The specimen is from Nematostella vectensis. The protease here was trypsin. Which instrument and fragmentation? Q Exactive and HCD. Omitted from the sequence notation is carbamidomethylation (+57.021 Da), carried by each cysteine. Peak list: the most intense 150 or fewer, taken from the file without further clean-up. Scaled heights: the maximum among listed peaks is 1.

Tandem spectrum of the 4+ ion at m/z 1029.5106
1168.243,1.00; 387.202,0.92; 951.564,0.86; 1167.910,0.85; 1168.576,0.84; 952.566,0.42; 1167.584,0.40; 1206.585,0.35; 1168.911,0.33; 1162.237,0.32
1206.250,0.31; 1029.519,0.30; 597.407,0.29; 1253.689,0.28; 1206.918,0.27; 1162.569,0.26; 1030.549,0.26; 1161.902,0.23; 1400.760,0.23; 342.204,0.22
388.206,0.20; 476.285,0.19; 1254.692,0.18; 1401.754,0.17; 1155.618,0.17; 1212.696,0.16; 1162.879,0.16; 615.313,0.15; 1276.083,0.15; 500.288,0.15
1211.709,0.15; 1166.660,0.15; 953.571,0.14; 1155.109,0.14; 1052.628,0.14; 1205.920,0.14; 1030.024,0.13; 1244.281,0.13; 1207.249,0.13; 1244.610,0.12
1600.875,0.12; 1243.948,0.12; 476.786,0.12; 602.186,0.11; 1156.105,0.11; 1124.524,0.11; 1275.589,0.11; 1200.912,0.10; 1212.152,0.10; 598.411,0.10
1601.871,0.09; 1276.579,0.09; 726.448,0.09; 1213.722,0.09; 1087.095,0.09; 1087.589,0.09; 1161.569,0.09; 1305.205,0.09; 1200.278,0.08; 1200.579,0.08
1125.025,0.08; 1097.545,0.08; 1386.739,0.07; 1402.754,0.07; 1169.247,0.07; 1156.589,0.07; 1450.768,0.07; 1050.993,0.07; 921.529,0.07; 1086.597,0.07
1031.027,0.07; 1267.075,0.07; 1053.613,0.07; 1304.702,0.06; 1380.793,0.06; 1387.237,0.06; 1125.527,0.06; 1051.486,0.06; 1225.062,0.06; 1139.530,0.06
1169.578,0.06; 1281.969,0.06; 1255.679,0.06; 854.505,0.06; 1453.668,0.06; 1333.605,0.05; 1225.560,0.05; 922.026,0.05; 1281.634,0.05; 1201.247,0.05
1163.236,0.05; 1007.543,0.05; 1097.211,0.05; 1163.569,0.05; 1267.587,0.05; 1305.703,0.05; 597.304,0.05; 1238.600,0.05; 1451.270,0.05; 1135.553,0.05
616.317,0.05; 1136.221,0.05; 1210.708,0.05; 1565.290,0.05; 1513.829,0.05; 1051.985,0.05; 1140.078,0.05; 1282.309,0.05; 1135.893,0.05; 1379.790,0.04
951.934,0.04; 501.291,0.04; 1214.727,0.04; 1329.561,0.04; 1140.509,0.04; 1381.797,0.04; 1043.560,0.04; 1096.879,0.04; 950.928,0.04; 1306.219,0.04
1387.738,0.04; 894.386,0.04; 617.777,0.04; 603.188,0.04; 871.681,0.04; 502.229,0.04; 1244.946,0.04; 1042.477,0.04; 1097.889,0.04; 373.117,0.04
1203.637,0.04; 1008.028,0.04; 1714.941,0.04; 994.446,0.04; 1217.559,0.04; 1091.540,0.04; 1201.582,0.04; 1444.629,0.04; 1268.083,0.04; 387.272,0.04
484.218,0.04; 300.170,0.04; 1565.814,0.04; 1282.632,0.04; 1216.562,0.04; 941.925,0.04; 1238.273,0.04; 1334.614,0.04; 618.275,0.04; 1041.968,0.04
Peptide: SWLLDPDCNDQYSVIHSAGDKLSIFSNTPQEPILVR (confidence 0.99)
Elemental formula: C182H280N48O59S
Calculated monoisotopic mass: 4114.0106 Da
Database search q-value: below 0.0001
Source protein: RRM domain-containing protein (NEMVEDRAFT_v1g113484, A7SCN6)
Organism: Nematostella vectensis
Peak assignments:
ion	m/z
y31(3+) iso2	1168.243
b3	387.202
y8	951.564
y31(3+) iso1	1167.910
y31(3+) iso3	1168.576
y8 iso1	952.566
y31(3+)	1167.584
y32(3+) iso2	1206.585
y32(3+) iso1	1206.250
y5	597.407
y11	1253.689
y32(3+) iso3	1206.918
y12	1400.760
int. LLD	342.204
b3 iso1	388.206
y8(2+)	476.285
y11 iso1	1254.692
y12 iso1	1401.754
y21(2+) iso1	1155.618
b5	615.313
b4	500.288
y10	1166.660
y8 iso2	953.571
y21(2+)	1155.109
y9	1052.628
y32(3+)	1205.920
y14	1600.875
y8(2+) iso1	476.786
int. PDCND	602.186
y5 iso1	598.411
y14 iso1	1601.871
y6	726.448
y20(2+) iso1	1087.095
y20(2+) iso2	1087.589
y24(2+) iso1	1305.205
y29(3+) iso2	1097.545
y12 iso2	1402.754
y16(2+)	921.529
y20(2+)	1086.597
y24(2+)	1304.702
y7	854.505
y16(2+) iso1	922.026
y18(2+)	1007.543
y29(3+) iso1	1097.211
y24(2+) iso2	1305.703
b5-H2O	597.304
b5 iso1	616.317
y13	1513.829
b4 iso1	501.291
y28(3+)	1043.560
y29(3+)	1096.879
int. PDCND iso1	603.188
int. PDC	373.117
y3	387.272
int. WL	300.170